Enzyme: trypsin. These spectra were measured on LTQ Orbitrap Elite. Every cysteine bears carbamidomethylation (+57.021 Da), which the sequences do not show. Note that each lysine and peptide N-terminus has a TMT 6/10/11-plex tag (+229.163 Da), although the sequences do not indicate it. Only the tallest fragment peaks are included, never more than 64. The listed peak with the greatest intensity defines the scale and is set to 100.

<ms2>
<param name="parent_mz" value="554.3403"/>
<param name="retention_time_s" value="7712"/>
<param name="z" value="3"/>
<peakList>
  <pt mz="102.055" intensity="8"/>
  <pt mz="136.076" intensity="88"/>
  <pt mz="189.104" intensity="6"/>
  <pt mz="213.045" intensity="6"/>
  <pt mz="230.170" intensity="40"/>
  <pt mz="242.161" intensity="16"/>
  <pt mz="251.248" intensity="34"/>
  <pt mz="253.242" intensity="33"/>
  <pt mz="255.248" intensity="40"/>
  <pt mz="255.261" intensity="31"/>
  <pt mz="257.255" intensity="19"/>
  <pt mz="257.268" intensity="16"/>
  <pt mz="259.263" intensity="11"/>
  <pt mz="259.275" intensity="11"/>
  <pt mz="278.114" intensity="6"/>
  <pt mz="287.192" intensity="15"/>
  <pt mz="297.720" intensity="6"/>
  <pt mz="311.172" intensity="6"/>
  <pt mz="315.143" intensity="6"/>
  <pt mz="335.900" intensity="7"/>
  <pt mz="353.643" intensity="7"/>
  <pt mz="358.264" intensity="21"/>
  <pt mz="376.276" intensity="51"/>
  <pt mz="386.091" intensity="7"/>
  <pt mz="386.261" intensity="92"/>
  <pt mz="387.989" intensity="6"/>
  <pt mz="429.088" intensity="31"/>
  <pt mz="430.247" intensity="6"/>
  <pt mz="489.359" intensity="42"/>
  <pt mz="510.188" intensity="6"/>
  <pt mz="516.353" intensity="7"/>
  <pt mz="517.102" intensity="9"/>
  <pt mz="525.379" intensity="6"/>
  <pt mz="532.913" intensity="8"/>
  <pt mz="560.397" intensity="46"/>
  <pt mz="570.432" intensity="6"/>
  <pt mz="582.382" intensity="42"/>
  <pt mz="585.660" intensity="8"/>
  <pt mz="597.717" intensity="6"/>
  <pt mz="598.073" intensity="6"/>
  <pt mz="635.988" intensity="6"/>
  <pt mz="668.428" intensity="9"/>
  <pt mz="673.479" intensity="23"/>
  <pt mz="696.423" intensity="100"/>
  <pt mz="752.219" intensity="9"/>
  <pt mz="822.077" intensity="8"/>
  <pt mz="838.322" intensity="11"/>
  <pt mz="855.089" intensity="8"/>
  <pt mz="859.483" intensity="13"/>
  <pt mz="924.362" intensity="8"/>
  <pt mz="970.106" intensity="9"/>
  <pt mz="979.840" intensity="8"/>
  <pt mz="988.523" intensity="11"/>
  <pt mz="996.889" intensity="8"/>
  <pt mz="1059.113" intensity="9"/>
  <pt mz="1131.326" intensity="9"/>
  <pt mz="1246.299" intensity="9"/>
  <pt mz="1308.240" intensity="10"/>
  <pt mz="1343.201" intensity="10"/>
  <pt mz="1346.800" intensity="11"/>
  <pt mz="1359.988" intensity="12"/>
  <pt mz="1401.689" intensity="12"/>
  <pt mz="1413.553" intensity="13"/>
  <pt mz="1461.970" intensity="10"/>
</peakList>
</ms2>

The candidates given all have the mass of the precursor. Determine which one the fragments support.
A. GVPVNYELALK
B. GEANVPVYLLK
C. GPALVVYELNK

GVPVNYELALK, labeled A. Tally of matched b and y ions: 10 for A, 3 for B and 2 for C.

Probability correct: 0.99
Fragment annotation: 102.055 is imm E, 136.076 is imm Y, 230.170 is whole tag, 278.114 is NY internal, 287.192 is b1, 311.172 is PVN internal, 358.264 is a2, 376.276 is y1, 386.261 is b2, 489.359 is y2, 560.397 is y3, 582.382 is b4, 668.428 is a5, 673.479 is y4, 696.423 is b5, 859.483 is b6, 988.523 is b7